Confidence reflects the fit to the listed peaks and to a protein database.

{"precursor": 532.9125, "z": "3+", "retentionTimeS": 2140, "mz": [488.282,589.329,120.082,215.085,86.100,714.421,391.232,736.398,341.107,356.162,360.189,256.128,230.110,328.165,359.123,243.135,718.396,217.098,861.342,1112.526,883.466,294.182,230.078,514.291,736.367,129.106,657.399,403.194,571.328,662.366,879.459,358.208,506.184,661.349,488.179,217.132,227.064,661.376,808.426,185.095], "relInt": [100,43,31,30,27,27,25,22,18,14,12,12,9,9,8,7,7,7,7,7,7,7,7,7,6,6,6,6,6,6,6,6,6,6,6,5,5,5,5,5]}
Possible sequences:
- C(pyrocam)VIEDNFFTPPFK, probability 70%
Peak assignments: 120.082 [imm. F] | 215.085 [a2] | 230.078 [internal DN] | 243.135 [internal IE] | 294.182 [y2] | 328.165 [a3] | 356.162 [b3] | 360.189 [y6-NH3++] | 391.232 [y3] | 488.282 [y4] | 506.184 [internal EDNF] | 571.328 [y5-H2O] | 589.329 [y5] | 718.396 [y6-H2O] | 736.398 [y6] | 861.342 [b7] | 883.466 [y7] | 1112.526 [y9]

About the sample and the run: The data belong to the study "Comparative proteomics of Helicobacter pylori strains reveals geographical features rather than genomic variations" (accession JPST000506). Cleaved with trypsin.